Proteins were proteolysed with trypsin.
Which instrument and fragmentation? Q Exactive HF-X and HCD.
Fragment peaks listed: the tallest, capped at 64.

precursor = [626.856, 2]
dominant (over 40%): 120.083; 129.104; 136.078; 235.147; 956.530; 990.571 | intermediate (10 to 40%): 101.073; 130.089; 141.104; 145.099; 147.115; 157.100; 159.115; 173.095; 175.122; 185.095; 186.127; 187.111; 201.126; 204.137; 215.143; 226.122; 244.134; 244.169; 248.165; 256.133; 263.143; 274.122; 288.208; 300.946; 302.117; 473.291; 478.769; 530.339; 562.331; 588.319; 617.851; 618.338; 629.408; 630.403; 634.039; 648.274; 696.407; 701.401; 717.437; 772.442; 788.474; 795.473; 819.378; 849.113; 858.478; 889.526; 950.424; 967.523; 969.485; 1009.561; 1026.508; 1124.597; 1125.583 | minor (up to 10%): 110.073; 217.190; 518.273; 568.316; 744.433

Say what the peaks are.
Y immonium (136.078), y1 (175.122), a2 (235.147), b2 (263.143), y2 (288.208), b5-H2O (518.273), y11-H2O 2+ (568.316), precursor-H2O 2+ (617.851), y6 (630.403), y7 (717.437), y8 (788.474), y9 (889.526), y10 (990.571)

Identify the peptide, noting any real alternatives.
VYTTASGTLALR
Est. probability: 90%
Next best: KDDVVTFSITK (prob. 5%)

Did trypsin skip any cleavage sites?
No site was missed.